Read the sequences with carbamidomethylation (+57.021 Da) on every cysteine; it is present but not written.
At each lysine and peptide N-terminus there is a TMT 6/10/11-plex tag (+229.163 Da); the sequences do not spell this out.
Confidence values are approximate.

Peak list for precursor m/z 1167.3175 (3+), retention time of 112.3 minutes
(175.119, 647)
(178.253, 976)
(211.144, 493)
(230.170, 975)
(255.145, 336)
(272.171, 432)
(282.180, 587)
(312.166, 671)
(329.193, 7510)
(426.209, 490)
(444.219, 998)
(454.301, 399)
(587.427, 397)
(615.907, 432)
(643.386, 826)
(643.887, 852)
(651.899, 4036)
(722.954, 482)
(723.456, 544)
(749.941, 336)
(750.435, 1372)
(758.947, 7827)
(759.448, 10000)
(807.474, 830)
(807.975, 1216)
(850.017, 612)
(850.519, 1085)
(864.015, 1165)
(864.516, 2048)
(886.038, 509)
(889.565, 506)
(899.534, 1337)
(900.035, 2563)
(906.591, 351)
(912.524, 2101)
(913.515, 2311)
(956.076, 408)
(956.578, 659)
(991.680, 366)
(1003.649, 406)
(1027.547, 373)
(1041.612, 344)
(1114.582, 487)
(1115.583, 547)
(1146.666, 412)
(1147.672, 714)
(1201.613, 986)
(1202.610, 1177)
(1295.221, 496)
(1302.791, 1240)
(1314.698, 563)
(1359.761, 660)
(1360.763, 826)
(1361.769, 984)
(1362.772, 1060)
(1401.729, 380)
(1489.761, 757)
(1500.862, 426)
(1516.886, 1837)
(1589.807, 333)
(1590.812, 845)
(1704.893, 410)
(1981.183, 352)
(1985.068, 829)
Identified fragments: 175.12 y1 +R; 272.17 y2 +P; 329.19 y3 +G; 912.52 y9; 1027.55 y10 +D; 1114.58 y11 +S; 1201.61 y12 +S; 1314.70 y13 +L; 1401.73 y14 +S; 1589.81 y16 +TS; 587.43 b1 +K; 906.59 b3 +YR; 1302.79 b7; 651.90 b7 2+; 1516.89 b9 +VD; 758.95 b9 2+; 807.47 b10 2+ +P; 864.02 b11 2+ +L; 899.53 b12 2+ +A; 956.08 b13 2+ +I; 255.15 y2-NH3; 312.17 y3-NH3; 426.21 y4-NH3; 889.57 b3-NH3; 643.39 b7-NH3 2+; 749.94 b9-H2O 2+; 750.44 b9-NH3 2+; 211.14 IP internal; 282.18 IPA internal; 230.17 tag ion; 643.89 b7-NH3 2+ isotope; 759.45 b9 2+ isotope; 807.98 b10 2+ isotope; 864.52 b11 2+ isotope; 900.04 b12 2+ isotope; 913.52 y9 isotope; 956.58 b13 2+ isotope; 1115.58 y11 isotope; 1202.61 y12 isotope
Interpretation: KYRIPADVDPLAITSSLSSDGVLTVNGPR
Chance of being right: 0.99
Lower-ranked matches: none in contention
Modified residues: only the fixed ones
Calculated monoisotopic mass: 3498.9452 Da
Intensity explained: 79%
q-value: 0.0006
Source protein: Alpha-crystallin B chain (CRYAB, P02510)
Position in protein: 121-149
Organism: Bos taurus

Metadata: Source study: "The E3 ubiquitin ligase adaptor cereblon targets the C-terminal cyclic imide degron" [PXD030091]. Organisms in this study: Homo sapiens and Bos taurus. The peptides come from proteins digested with trypsin. Instrument: Orbitrap Fusion Lumos; fragmentation: HCD.